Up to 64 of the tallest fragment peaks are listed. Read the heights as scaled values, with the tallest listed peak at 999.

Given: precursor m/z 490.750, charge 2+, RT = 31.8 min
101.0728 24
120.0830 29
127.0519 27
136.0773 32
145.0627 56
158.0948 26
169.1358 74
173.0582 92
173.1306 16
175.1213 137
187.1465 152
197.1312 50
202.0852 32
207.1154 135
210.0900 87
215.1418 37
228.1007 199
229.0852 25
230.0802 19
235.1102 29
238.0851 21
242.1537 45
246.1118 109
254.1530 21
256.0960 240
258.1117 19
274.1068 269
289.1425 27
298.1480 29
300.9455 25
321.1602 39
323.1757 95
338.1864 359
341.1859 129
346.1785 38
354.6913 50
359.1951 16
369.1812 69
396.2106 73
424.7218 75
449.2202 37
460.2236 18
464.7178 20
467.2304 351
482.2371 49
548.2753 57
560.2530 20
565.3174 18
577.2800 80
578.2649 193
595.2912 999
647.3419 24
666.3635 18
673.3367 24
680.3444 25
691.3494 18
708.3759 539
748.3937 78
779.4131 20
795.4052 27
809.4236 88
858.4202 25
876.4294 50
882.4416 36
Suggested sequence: SNVDYINR (confidence 0.90)
Molecular formula: C41H65N13O15 | Backbone bonds with an ion: 4 of 7 | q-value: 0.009 | Precursor neutral mass: 979.485 Da | Stretches of unproven order: S1-N2, Y5-N7
Interpreted peaks: 175.12 = y(1); 876.43 = y(7)-17; 482.24 = p-17^2; 136.08 = imm. Y; 202.09 = b(2); 158.09 = y(1)-17; 680.34 = y(5); 779.41 = y(6); 565.32 = y(4)
Further peaks fit a co-eluting peptide: DGTLQEYR (2+), giving 173.06 = b(2); 274.11 = b(3); 338.19 = y(2); 467.23 = y(3); 595.29 = y(4); 708.38 = y(5); 809.42 = y(6)

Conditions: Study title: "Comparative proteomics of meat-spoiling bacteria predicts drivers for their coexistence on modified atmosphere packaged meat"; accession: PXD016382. Sample details: material: bacterial cells; medium: meat simulation medium; time: exponential growth phase. Digestion was done with trypsin. Instrument used: Q Exactive HF-X. Fragmentation used: HCD.